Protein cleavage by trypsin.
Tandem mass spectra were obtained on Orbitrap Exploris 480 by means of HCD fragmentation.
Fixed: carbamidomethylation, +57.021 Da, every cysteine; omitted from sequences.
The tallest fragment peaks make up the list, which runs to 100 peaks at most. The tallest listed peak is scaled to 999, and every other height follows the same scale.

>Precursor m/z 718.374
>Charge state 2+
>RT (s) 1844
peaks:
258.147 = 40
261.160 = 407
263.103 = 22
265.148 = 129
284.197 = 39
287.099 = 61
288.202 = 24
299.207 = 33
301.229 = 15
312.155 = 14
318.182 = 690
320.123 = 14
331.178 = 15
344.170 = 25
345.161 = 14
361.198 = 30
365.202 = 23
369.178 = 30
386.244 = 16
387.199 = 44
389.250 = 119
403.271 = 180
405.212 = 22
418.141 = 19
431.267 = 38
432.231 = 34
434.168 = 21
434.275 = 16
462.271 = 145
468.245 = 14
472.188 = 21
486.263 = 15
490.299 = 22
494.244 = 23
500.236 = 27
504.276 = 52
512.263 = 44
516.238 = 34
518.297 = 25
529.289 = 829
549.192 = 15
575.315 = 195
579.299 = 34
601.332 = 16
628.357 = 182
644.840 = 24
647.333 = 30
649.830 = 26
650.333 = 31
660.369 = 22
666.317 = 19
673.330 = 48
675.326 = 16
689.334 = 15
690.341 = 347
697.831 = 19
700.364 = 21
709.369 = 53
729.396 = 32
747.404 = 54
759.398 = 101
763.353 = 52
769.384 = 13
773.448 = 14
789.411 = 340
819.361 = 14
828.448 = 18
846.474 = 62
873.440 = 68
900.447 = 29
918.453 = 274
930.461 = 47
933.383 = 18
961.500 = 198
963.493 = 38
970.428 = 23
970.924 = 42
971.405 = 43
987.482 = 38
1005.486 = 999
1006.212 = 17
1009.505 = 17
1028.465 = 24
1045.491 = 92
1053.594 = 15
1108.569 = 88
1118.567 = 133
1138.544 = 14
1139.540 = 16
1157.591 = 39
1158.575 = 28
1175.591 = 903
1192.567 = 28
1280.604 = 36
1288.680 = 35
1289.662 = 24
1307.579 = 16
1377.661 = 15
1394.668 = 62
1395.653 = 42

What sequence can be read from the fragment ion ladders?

Taking the precursor at m/z 718.374 with its charge of 2+, we get a neutral mass of 1434.733 Da.

y ions in order from the C-terminus, measured from water plus a proton (19.018):
y2 288.202: +269.184 = possibly L/I + R
y3 389.250: +101.048 = T
y4 504.276: +115.026 = D
y5 575.315: +71.039 = A
y6 690.341: +115.026 = D
y7 789.411: +99.070 = V
y8 918.453: +129.042 = E
y9 1005.486: +87.033 = S
y10 1118.567: +113.081 = L/I
y11 1175.591: +57.024 = G
y12 1288.680: +113.089 = L/I
Remainder from the last y ion to MH+: 147.06 = F

b ions in order from the N-terminus, measured from a proton (1.007):
b2 261.160: +260.153 = possibly F + L/I
b3 318.182: +57.022 = G
b4 431.267: +113.085 = L/I
b5 518.297: +87.030 = S

Sequence with mass gaps: FLGLSEVDADT{269.184}. L is written for L/I.

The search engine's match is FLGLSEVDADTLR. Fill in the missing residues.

269.184 Da is LR, whose residues add up to 269.185.
The whole peptide comes to 1434.735 Da, against 1434.733 measured.

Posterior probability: 99%
Annotated peaks: 258.15 = internal GLS, 261.16 = b2, 284.20 = internal LGL, 288.20 = y2, 318.18 = b3, 389.25 = y3, 403.27 = a4, 431.27 = b4, 486.26 = y4-H2O, 490.30 = a5, 494.24 = y9-H2O 2+, 504.28 = y4, 518.30 = b5, 575.32 = y5, 579.30 = y11-H2O 2+, 644.84 = y12 2+, 690.34 = y6, 709.37 = precursor-H2O 2+, 789.41 = y7, 900.45 = y8-H2O, 918.45 = y8, 987.48 = y9-H2O, 1005.49 = y9, 1118.57 = y10, 1175.59 = y11, 1288.68 = y12